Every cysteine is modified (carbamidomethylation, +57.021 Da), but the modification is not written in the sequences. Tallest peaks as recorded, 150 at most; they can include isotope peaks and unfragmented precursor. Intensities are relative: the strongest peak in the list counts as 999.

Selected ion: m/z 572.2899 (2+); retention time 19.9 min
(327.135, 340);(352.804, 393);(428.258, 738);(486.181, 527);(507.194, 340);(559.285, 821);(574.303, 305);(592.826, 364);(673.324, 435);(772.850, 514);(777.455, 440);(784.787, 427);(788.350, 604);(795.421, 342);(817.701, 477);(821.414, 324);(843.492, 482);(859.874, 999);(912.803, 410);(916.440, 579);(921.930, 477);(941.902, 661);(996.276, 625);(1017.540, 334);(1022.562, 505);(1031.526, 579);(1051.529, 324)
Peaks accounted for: 559.285 y5, 673.324 y6, 788.350 y7, 916.440 y8
Interpretation: NLKDNPAESR (good)
Elemental formula: C46H78N16O18 | Calculated mass: 1142.5680 Da | Backbone bonds with an ion: 4 of 9 | Measured neutral mass: 1142.565 Da | Order not shown by the fragments: N1-L2, P6-R10

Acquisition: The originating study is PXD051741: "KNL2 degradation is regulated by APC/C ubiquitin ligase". The sample originates from Arabidopsis thaliana. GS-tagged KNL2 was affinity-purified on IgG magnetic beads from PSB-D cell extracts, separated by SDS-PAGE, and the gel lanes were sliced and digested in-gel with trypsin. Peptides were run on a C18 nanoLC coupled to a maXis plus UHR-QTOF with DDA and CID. Experimental condition: extract: IgG bead affinity purification, in-gel tryptic digest. Digestion protease: trypsin. What were the spectra measured on? maXis.